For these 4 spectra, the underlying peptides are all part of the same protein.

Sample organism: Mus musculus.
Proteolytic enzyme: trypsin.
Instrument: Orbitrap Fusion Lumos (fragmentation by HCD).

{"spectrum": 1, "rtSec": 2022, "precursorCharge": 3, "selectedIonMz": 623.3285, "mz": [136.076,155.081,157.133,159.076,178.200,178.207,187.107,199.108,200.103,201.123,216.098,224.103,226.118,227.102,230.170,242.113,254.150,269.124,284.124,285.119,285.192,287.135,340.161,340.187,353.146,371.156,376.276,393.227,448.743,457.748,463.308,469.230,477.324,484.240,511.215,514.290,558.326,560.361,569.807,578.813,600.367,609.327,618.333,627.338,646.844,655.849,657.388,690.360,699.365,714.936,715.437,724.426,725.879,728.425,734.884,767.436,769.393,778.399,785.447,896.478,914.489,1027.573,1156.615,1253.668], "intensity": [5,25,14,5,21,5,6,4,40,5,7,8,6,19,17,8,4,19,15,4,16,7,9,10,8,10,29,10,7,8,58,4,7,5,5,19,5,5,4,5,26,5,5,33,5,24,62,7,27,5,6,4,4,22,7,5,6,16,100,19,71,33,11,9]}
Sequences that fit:
  AGAISASGPELEGAGHSK[+229.1629], 0.99
Matched peaks: 376.28 -> y1+, 463.31 -> y2+, 600.37 -> y3+, 657.39 -> y4+, 728.43 -> y5+, 785.45 -> y6+, 393.23 -> y6++, 914.49 -> y7+, 457.75 -> y7++, 1027.57 -> y8+, 514.29 -> y8++, 1156.62 -> y9+, 578.81 -> y9++, 1253.67 -> y10+, 627.34 -> y10++, 655.85 -> y11++, 699.37 -> y12++, 734.88 -> y13++, 778.40 -> y14++, 200.10 -> b3+, 767.44 -> y6-H2O+, 896.48 -> y7-H2O+, 448.74 -> y7-H2O++, 569.81 -> y9-H2O++, 618.33 -> y10-H2O++, 646.84 -> y11-H2O++, 690.36 -> y12-H2O++, 725.88 -> y13-H2O++, 769.39 -> y14-H2O++, 155.08 -> internal GP, 159.08 -> internal SA, 199.11 -> internal PE-CO, 201.12 -> internal IS, 216.10 -> internal ASG, 224.10 -> internal SGP-H2O, 227.10 -> internal PE, 242.11 -> internal SGP, 284.12 -> internal GPE, 340.19 -> internal PEL, 371.16 -> internal SGPE, 469.23 -> internal PELE, 230.17 -> cleaved tag

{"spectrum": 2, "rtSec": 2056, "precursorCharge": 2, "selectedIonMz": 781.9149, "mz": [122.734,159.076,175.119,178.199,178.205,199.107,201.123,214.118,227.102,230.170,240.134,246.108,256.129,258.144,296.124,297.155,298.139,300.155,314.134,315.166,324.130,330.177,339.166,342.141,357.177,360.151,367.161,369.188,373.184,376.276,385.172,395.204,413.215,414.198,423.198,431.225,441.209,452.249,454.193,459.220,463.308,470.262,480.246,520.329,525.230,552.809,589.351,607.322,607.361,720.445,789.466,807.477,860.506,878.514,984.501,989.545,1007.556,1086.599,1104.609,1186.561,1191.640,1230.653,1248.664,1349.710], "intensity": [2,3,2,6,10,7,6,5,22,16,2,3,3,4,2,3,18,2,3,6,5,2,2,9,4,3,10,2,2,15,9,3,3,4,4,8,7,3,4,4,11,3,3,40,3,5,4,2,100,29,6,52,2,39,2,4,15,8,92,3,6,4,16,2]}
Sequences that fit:
  GGVTGSPEASISGSK[+229.1629], 0.99
Matched peaks: 376.28 -> y1+, 463.31 -> y2+, 520.33 -> y3+, 607.36 -> y4+, 720.45 -> y5+, 807.48 -> y6+, 878.51 -> y7+, 1007.56 -> y8+, 1104.61 -> y9+, 552.81 -> y9++, 1191.64 -> y10+, 1248.66 -> y11+, 1349.71 -> y12+, 214.12 -> b3+, 315.17 -> b4+, 459.22 -> b6+, 589.35 -> y4-H2O+, 789.47 -> y6-H2O+, 860.51 -> y7-H2O+, 989.55 -> y8-H2O+, 1086.60 -> y9-H2O+, 1230.65 -> y11-H2O+, 297.16 -> b4-H2O+, 441.21 -> b6-H2O+, 431.23 -> a6+, 159.08 -> internal TG, 199.11 -> internal PE-CO, 201.12 -> internal VT, 227.10 -> internal PE, 240.13 -> internal GVT-H2O, 246.11 -> internal TGS, 258.14 -> internal GVT, 296.12 -> internal SPE-H2O, 298.14 -> internal PEA, 314.13 -> internal SPE, 385.17 -> internal SPEA, 230.17 -> cleaved tag

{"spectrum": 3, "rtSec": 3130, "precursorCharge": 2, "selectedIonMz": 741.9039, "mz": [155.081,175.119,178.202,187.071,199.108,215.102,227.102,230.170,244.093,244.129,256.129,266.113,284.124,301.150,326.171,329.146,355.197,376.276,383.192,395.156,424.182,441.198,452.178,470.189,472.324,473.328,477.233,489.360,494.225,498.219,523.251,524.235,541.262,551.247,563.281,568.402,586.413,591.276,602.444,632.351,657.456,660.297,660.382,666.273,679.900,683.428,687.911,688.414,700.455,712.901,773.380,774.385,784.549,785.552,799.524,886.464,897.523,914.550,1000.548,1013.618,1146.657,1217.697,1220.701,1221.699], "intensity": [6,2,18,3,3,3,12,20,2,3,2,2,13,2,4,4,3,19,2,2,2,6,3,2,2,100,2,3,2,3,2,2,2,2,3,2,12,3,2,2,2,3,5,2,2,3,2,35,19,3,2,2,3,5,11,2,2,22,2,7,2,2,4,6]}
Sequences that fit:
  GEGPEVDVNLPK[+229.1629], 0.99
Matched peaks: 376.28 -> y1+, 473.33 -> y2+, 586.41 -> y3+, 700.46 -> y4+, 799.52 -> y5+, 914.55 -> y6+, 1013.62 -> y7+, 187.07 -> b2+, 244.09 -> b3+, 470.19 -> b5+, 568.40 -> y3-H2O+, 683.43 -> y4-NH3+, 897.52 -> y6-NH3+, 1221.70 -> y9-H2O+, 452.18 -> b5-H2O+, 551.25 -> b6-H2O+, 666.27 -> b7-H2O+, 155.08 -> internal GP, 199.11 -> internal PE-CO, 215.10 -> internal VD, 227.10 -> internal PE, 266.11 -> internal EGP-H2O, 284.12 -> internal EGP, 326.17 -> internal PEV, 329.15 -> internal DVN, 383.19 -> internal GPEV, 441.20 -> internal PEVD, 230.17 -> cleaved tag

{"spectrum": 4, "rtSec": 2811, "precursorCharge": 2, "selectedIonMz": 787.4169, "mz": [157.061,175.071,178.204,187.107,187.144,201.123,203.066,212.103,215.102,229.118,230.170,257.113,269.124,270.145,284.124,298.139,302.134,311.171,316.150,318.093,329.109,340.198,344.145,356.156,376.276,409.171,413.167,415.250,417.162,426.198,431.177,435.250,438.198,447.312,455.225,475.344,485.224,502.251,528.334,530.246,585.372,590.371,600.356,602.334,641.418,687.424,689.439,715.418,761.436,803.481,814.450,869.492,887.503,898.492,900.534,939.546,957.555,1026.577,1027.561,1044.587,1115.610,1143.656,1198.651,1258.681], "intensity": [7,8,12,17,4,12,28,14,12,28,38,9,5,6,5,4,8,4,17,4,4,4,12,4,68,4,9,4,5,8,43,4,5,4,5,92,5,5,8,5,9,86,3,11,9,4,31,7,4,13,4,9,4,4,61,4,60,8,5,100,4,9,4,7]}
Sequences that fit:
  SDIDVSGPNVDVK[+229.1629], 0.99
Matched peaks: 376.28 -> y1+, 475.34 -> y2+, 590.37 -> y3+, 689.44 -> y4+, 803.48 -> y5+, 900.53 -> y6+, 957.56 -> y7+, 1044.59 -> y8+, 1143.66 -> y9+, 1258.68 -> y10+, 203.07 -> b2+, 316.15 -> b3+, 431.18 -> b4+, 530.25 -> b5+, 939.55 -> y7-H2O+, 1026.58 -> y8-H2O+, 1027.56 -> y8-NH3+, 298.14 -> b3-H2O+, 413.17 -> b4-H2O+, 175.07 -> a2+, 502.25 -> a5+, 187.11 -> internal VS, 201.12 -> internal DI-CO, 212.10 -> internal PN, 215.10 -> internal DV, 229.12 -> internal DI, 269.12 -> internal GPN, 284.12 -> internal DVS-H2O, 302.13 -> internal DVS, 311.17 -> internal PNV, 344.15 -> internal DID, 356.16 -> internal SGPN, 426.20 -> internal PNVD, 230.17 -> cleaved tag

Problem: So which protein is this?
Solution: AHNAK nucleoprotein (Ahnak, E9Q616).